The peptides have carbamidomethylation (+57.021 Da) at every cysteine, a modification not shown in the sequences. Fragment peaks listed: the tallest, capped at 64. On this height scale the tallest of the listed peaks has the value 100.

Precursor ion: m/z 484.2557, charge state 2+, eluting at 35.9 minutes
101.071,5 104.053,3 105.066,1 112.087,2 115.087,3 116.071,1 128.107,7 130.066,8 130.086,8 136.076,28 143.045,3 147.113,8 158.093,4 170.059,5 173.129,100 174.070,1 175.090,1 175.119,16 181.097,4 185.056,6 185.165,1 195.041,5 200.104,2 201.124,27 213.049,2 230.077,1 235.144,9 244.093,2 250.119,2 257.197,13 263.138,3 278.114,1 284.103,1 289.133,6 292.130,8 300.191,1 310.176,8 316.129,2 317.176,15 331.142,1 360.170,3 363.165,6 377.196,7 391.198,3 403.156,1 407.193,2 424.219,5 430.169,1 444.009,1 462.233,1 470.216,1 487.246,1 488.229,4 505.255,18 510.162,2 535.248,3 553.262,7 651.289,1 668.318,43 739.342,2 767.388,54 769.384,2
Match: SIVYQAMR (confidence 99%)
Mods: none | Formula: C42H70N12O12S | Calculated monoisotopic mass: 966.4957 Da | Share of listed intensity explained: 72% | Backbone bonds with an ion: 5 of 7 | Precursor neutral mass: 966.497 Da | Residues whose order the peaks leave open: S1-I2, A6-M7
Peaks accounted for: Imm-Q 101.071, Imm-M 104.053, Imm-R-NH3 112.087, Imm-Y 136.076, y(1)-NH3+ 158.093, a(2)+ 173.129, y(1)+ 175.119, QA internal 200.104, b(2)+ 201.124, VY-CO internal 235.144, VY internal 263.138, y(2)-NH3+ 289.133, YQ internal 292.130, b(3)+ 300.191, QAM internal 331.142, y(3)-NH3+ 360.170, YQA internal 363.165, y(3)+ 377.196, VYQ internal 391.198, VYQA internal 462.233, y(4)-H2O+ 487.246, y(4)-NH3+ 488.229, y(4)+ 505.255, y(5)-NH3+ 651.289, y(5)+ 668.318, y(6)+ 767.388

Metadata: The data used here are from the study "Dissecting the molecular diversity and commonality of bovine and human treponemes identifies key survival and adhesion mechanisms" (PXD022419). The sample: material: cell pellet. Digestion enzyme: trypsin. Which instrument? Q Exactive.